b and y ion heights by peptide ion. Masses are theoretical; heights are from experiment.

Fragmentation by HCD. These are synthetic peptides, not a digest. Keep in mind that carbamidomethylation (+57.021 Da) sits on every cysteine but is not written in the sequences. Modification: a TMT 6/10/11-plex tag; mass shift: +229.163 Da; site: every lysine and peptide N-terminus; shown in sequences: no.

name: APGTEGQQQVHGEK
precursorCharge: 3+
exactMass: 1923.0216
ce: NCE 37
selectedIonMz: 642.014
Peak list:
- (1239.664 10) "y(9)+"
- (1225.637 140) "b(10)+"
- (1126.569 200) "b(9)+"
- (1054.584 20) "y(7)+"
- (998.510 180) "b(8)+"
- (926.526 80) "y(6)+"
- (870.452 320) "b(7)+"
- (812.418 290) "y(13)++"
- (798.467 220) "y(5)+"
- (774.884 20) "b(13)++"
- (763.892 10) "y(12)++"
- (742.393 180) "b(6)+"
- (735.381 20) "y(11)++"
- (710.363 30) "b(12)++"
- (699.399 809) "y(4)+"
- (685.372 390) "b(5)+"
- (684.857 20) "y(10)++"
- (681.852 50) "b(11)++"
- (620.336 50) "y(9)++"
- (562.340 999) "y(3)+"
- (556.329 170) "b(4)+"
- (527.796 20) "y(7)++"
- (505.318 150) "y(2)+"
- (463.766 20) "y(6)++"
- (399.737 50) "y(5)++"
- (376.276 180) "y(1)+"
- (350.203 569) "y(4)++"
- (301.207 370) "b(1)+"
END

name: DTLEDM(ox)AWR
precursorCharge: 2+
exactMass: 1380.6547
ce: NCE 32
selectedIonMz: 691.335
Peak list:
- (1207.550 30) "b(8)+"
- (1037.472 50) "y(8)+"
- (1021.471 160) "b(7)+"
- (950.434 80) "b(6)+"
- (936.424 20) "y(7)+"
- (823.340 10) "y(6)+"
- (803.398 999) "b(5)+"
- (694.298 50) "y(5)+"
- (688.371 220) "b(4)+"
- (579.271 230) "y(4)+"
- (559.329 150) "b(3)+"
- (446.245 150) "b(2)+"
- (432.235 90) "y(3)+"
- (361.198 70) "y(2)+"
- (345.197 280) "b(1)+"
- (175.119 430) "y(1)+"
END

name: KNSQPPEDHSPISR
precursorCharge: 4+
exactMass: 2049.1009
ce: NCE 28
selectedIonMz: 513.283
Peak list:
- (1037.501 16) "y(9)+"
- (811.406 33) "y(7)+"
- (789.917 16) "b(10)++"
- (746.401 49) "b(9)++"
- (696.379 33) "y(6)+"
- (677.872 606) "b(8)++"
- (626.004 33) "b(13)+++"
- (620.359 360) "b(7)++"
- (596.993 33) "b(12)+++"
- (567.781 98) "y(10)++"
- (559.320 459) "y(5)+"
- (526.947 982) "b(10)+++"
- (497.937 802) "b(9)+++"
- (472.288 999) "y(4)+"
- (458.784 377) "b(4)++"
- (406.206 279) "y(7)++"
- (394.755 16) "b(3)++"
- (375.235 33) "y(3)+"
- (348.693 180) "y(6)++"
- (280.164 33) "y(5)++"
- (262.151 16) "y(2)+"
- (236.648 82) "y(4)++"
- (175.119 33) "y(1)+"
END

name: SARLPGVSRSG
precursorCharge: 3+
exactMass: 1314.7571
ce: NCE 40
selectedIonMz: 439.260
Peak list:
- (811.499 20) "b(6)+"
- (772.431 150) "y(8)+"
- (659.347 999) "y(7)+"
- (562.294 629) "y(6)+"
- (505.273 160) "y(5)+"
- (500.288 110) "y(10)++"
- (464.770 20) "y(9)++"
- (455.787 140) "b(7)++"
- (406.253 240) "b(6)++"
- (406.204 140) "y(4)+"
- (388.239 350) "b(2)+"
- (330.177 230) "y(7)++"
- (329.216 40) "b(4)++"
- (319.172 40) "y(3)+"
- (317.202 180) "b(1)+"
- (272.674 799) "b(3)++"
- (163.071 170) "y(2)+"
END

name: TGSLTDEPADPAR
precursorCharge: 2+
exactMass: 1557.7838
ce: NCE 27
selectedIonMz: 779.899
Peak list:
- (1228.580 20) "y(12)+"
- (1216.589 400) "b(10)+"
- (1101.562 10) "b(9)+"
- (971.443 10) "y(9)+"
- (933.473 110) "b(7)+"
- (804.430 230) "b(6)+"
- (755.368 190) "y(7)+"
- (689.403 20) "b(5)+"
- (626.326 110) "y(6)+"
- (588.355 30) "b(4)+"
- (475.271 20) "b(3)+"
- (388.239 10) "b(2)+"
- (343.209 999) "y(3)+"
- (331.218 30) "b(1)+"
- (175.119 70) "y(1)+"
END

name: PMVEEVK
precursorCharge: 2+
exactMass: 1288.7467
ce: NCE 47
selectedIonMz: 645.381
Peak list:
- (832.498 60) "y(5)+"
- (815.417 230) "b(5)+"
- (733.429 130) "y(4)+"
- (686.374 390) "b(4)+"
- (604.387 170) "y(3)+"
- (557.332 300) "b(3)+"
- (475.344 300) "y(2)+"
- (458.263 759) "b(2)+"
- (376.276 999) "y(1)+"
- (327.223 130) "b(1)+"
END

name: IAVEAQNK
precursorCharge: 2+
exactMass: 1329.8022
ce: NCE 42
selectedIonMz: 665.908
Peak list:
- (988.562 150) "y(7)+"
- (955.541 50) "b(7)+"
- (917.525 90) "y(6)+"
- (841.498 100) "b(6)+"
- (818.457 200) "y(5)+"
- (713.440 220) "b(5)+"
- (689.414 230) "y(4)+"
- (642.402 539) "b(4)+"
- (618.377 170) "y(3)+"
- (513.360 410) "b(3)+"
- (490.319 340) "y(2)+"
- (414.291 999) "b(2)+"
- (376.276 400) "y(1)+"
- (343.254 809) "b(1)+"
END

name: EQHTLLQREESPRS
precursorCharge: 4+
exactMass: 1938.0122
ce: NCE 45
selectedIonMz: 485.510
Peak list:
- (725.378 40) "b(4)+"
- (704.321 90) "y(6)+"
- (658.352 80) "y(11)++"
- (624.330 70) "b(3)+"
- (607.828 80) "y(10)++"
- (575.278 90) "y(5)+"
- (551.286 80) "y(9)++"
- (494.744 60) "y(8)++"
- (487.271 879) "b(2)+"
- (446.236 210) "y(4)+"
- (363.193 90) "b(4)++"
- (359.213 999) "b(1)+"
- (312.669 100) "b(3)++"
- (106.050 20) "y(1)+"
END

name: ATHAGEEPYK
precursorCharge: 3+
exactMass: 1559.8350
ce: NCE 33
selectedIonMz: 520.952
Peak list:
- (1022.536 20) "y(7)+"
- (951.498 80) "y(6)+"
- (925.458 150) "b(7)+"
- (894.477 50) "y(5)+"
- (796.415 90) "b(6)+"
- (765.434 90) "y(4)+"
- (667.372 40) "b(5)+"
- (636.392 999) "y(3)+"
- (610.351 80) "b(4)+"
- (511.759 150) "b(8)++"
- (463.232 879) "b(7)++"
- (402.255 80) "b(2)+"
- (398.711 729) "b(6)++"
- (376.276 340) "y(1)+"
- (334.190 330) "b(5)++"
- (318.700 500) "y(3)++"
- (305.679 190) "b(4)++"
- (301.207 10) "b(1)+"
- (270.161 390) "b(3)++"
END

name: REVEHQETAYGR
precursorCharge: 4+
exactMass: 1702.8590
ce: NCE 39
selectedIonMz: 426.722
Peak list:
- (880.484 40) "b(5)+"
- (743.425 190) "b(4)+"
- (696.331 150) "y(6)+"
- (614.382 30) "b(3)+"
- (569.296 120) "b(7)++"
- (567.289 460) "y(5)+"
- (504.775 270) "b(6)++"
- (466.241 739) "y(4)+"
- (440.746 949) "b(5)++"
- (413.549 20) "b(8)+++"
- (395.204 579) "y(3)+"
- (386.271 30) "b(1)+"
- (379.867 60) "b(7)+++"
- (372.216 999) "b(4)++"
- (336.852 170) "b(6)+++"
- (307.695 120) "b(3)++"
- (294.166 160) "b(5)+++"
- (258.161 110) "b(2)++"
- (232.140 300) "y(2)+"
- (198.106 20) "y(3)++"
- (193.639 60) "b(1)++"
- (175.119 450) "y(1)+"
END

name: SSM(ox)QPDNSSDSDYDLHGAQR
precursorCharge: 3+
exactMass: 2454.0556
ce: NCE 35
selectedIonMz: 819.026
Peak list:
- (1564.662 100) "y(14)+"
- (1450.619 150) "y(13)+"
- (1363.587 300) "y(12)+"
- (1294.542 80) "b(10)+"
- (1276.555 300) "y(11)+"
- (1161.528 490) "y(10)+"
- (1092.483 90) "b(8)+"
- (1074.496 230) "y(9)+"
- (1005.451 120) "b(7)+"
- (959.469 380) "y(8)+"
- (891.408 210) "b(6)+"
- (796.406 350) "y(7)+"
- (681.379 539) "y(6)+"
- (679.328 999) "b(4)+"
- (568.295 659) "y(5)+"
- (551.270 579) "b(3)+"
- (480.238 130) "y(8)++"
- (431.236 839) "y(4)+"
- (404.234 180) "b(2)+"
- (398.707 50) "y(7)++"
- (374.215 150) "y(3)+"
- (341.193 110) "y(6)++"
- (317.202 70) "b(1)+"
- (303.178 110) "y(2)+"
- (284.651 450) "y(5)++"
- (175.119 290) "y(1)+"
END

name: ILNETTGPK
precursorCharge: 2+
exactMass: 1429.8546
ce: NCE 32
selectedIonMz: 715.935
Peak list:
- (1088.615 899) "y(8)+"
- (1055.593 50) "b(8)+"
- (975.531 579) "y(7)+"
- (958.541 370) "b(7)+"
- (901.519 350) "b(6)+"
- (861.488 260) "y(6)+"
- (800.472 290) "b(5)+"
- (732.445 649) "y(5)+"
- (699.424 460) "b(4)+"
- (631.398 460) "y(4)+"
- (570.381 280) "b(3)+"
- (530.350 739) "y(3)+"
- (473.328 589) "y(2)+"
- (456.338 579) "b(2)+"
- (376.276 360) "y(1)+"
- (343.254 999) "b(1)+"
- (316.202 40) "y(4)++"
END

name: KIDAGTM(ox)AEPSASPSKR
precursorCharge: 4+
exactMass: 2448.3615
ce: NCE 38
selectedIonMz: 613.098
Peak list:
- (1058.616 200) "y(8)+"
- (696.384 133) "b(9)++"
- (631.863 67) "b(8)++"
- (629.851 133) "y(10)++"
- (596.344 133) "b(7)++"
- (529.811 866) "y(8)++"
- (522.826 200) "b(6)++"
- (472.302 133) "b(5)++"
- (443.792 67) "b(4)++"
- (408.273 999) "b(3)++"
- (358.734 67) "y(4)++"
- (294.218 133) "b(1)++"
- (175.119 133) "y(1)+"
END

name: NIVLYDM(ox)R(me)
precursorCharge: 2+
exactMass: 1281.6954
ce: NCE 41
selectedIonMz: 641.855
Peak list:
- (947.540 350) "b(6)+"
- (832.513 110) "b(5)+"
- (669.450 599) "b(4)+"
- (556.366 989) "b(3)+"
- (457.297 909) "b(2)+"
- (344.213 999) "b(1)+"
- (336.170 150) "y(2)+"
- (189.135 559) "y(1)+"
END